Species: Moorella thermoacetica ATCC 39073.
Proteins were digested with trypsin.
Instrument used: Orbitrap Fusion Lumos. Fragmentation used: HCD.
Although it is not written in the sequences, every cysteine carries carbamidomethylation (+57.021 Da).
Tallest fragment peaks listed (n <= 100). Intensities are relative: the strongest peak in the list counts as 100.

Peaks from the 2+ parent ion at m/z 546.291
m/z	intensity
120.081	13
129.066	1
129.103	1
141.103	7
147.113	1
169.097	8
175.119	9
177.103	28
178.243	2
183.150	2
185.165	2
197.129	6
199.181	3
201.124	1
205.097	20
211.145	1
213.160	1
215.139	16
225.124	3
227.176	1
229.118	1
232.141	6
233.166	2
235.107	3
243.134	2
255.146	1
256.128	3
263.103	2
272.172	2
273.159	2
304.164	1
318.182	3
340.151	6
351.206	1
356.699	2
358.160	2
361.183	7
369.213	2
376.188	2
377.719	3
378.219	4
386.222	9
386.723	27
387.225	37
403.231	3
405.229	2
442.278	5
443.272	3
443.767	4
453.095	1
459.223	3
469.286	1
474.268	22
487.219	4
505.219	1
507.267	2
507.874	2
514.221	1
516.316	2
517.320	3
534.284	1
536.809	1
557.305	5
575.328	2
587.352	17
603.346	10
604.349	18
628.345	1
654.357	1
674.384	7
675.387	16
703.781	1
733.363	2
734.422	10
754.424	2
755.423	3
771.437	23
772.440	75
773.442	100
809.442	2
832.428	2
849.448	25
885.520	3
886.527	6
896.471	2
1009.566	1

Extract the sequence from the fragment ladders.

Given a precursor m/z of 546.291 and a charge of 2+, the neutral mass equals 1090.567 Da.

We read the y series from the C-terminus, starting from water plus a proton (19.018):
y1 175.119: +156.101 = R
y2 232.141: +57.022 = G
y3 361.183: +129.042 = E
y4 474.268: +113.085 = L/I
y5 587.352: +113.084 = L/I
y6 734.422: +147.070 = F
y7 849.448: +115.026 = D
Between the last y ion and the whole peptide (MH+): 242.13 = maybe E + L/I, or K + N; order not shown

From a start of one proton (1.007), the b ions read from the N-terminal end:
b2 243.134: +242.127 = maybe E + L/I, or K + N; order not shown
b3 358.160: +115.026 = D

What the steps support is [gap 242.127]DFLLEGR; they leave the rest open. Each L may be isoleucine.

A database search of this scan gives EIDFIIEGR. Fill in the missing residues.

EI weighs 242.127, for the gap of 242.127.
Calculated mass 1090.566 Da; observed 1090.567 Da.

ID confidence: confident, 99%
Fragment matches: 175.12 y1, 232.14 y2, 361.18 y3, 474.27 y4, 587.35 y5, 734.42 y6, 849.45 y7, 243.13 b2, 358.16 b3, 832.43 y7-NH3, 225.12 b2-H2O, 340.15 b3-H2O, 487.22 b4-H2O, 215.14 a2, 376.19 internal-IDF, 120.08 imm F
Looks chimeric with: GFLPASLVER (2+, m/z 544.81): 205.10 b2, 304.16 y2, 318.18 b3, 403.23 y3, 516.32 y4, 603.35 y5, 674.38 y6, 771.44 y7